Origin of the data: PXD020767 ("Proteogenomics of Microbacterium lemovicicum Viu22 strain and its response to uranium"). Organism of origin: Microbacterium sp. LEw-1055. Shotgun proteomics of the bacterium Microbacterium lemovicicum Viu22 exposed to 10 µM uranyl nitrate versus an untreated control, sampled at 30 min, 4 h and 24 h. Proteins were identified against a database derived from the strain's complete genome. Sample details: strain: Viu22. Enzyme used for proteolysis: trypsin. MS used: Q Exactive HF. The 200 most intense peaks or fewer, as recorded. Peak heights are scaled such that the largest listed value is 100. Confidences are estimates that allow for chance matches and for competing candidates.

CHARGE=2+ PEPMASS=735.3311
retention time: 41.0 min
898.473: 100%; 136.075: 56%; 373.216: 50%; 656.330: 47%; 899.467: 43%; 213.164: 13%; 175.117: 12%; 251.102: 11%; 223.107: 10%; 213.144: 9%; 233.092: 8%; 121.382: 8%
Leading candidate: YSSYTPDPADPTR [0.90]
PTMs: none
Calculated mass: 1468.6470 Da
Explained intensity: 53%
Bond coverage: 4 of 12
Precursor neutral mass: 1468.648 Da
Order taken from the database: Y1-S2, S3-D7, P8-D10, P11-T12
Peak annotations: [(175.12, "y1+"), (373.22, "y3+"), (656.33, "y6+"), (251.10, "b2+"), (233.09, "b2-H2O+"), (223.11, "a2+"), (136.08, "imm Y")]